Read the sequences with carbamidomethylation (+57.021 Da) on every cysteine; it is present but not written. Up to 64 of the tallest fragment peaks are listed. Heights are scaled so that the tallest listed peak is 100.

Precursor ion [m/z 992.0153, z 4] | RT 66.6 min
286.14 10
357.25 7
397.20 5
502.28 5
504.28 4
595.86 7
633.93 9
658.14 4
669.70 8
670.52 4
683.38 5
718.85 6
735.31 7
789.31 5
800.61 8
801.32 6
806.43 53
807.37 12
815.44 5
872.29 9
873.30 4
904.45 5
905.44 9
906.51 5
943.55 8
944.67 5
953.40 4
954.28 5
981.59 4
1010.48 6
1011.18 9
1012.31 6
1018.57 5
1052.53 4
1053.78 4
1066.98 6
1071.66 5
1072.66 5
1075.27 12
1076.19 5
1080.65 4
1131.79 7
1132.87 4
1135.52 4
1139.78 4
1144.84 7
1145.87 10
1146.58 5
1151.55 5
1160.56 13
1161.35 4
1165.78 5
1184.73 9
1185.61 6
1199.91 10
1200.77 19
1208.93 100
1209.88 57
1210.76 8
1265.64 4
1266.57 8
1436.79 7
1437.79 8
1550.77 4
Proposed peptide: LGDVFPVNHTADVAIPGLENYDDLSKLQATLRGPNSK
Certainty: confident, 99%
Alternative assignments: none
Modifications: none | Molecular formula: C175H278N48O57 | Calculated mass: 3964.0330 Da | Precursor mass error: -0.2 ppm | Cleavages seen: 15 of 36 | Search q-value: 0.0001 | Protein match: Calponin-homology (CH) domain-containing protein (A0A913WYH0) | Protein positions: 2113-2149 | Observed mass: 3964.032 Da
Fragment assignments: 502.28 [y5], 943.55 [y9], 1071.66 [y10], 1184.73 [y11], 872.29 [y16 2+], 1010.48 [y18 2+], 1075.27 [y19 2+], 1131.79 [y20 2+], 1208.93 [y22 2+], 806.43 [y22 3+], 286.14 [b3], 1080.65 [b10], 1151.55 [b11], 1266.57 [b12], 633.93 [b12 2+], 683.38 [b13 2+], 1436.79 [b14], 718.85 [b14 2+], 1199.91 [y22-H2O 2+], 357.25 [a4], 504.28 [a5], 1052.53 [a10], 1160.56 [b22-H2O 2+ or y21 2+], 944.67 [y9 M+1], 1185.61 [y11 M+1]

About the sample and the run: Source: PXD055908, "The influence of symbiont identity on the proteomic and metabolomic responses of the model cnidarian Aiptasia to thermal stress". Organism(s): Exaiptasia diaphana. Conditions of this sample: material: host tissue fraction (symbionts removed). Digestion was done with trypsin. Run on Orbitrap Fusion Lumos, fragmented with HCD. Low-resolution MS/MS; allow 0.5 m/z on fragment masses.